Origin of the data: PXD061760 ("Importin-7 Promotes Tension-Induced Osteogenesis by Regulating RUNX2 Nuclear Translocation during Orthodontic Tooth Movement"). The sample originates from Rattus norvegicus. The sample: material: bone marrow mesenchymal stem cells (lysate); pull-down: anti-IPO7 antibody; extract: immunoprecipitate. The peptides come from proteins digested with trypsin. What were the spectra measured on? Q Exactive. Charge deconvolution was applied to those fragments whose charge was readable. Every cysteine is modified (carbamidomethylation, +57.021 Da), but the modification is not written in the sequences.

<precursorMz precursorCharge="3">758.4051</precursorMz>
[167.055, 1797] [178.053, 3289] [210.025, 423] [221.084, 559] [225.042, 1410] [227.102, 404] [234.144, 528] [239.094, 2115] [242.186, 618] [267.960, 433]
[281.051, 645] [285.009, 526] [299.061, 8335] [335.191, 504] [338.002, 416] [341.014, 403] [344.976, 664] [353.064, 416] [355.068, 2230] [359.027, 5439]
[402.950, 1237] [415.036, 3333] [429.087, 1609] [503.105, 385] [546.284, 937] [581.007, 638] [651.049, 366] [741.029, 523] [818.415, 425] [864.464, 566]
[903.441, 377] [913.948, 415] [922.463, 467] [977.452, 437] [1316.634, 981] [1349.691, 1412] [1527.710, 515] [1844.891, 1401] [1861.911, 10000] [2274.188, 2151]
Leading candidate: LGIKPESAQPHRPTTNPNTSK [fairly high, 90%]
Mods: none | Bonds covered: 6 of 20 | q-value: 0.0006 | Source protein: Cysteine and glycine-rich protein 2 (Csrp2, Q62908) | Organism: Rattus norvegicus
Fragment annotation:
y_2 234.144
y_3 335.191
y_5 546.284
y_15++ 818.415
b_16++ 864.464
y_17-H2O++ 922.463
y_12 1349.691
y_17-NH3 1844.891
y_17 1861.911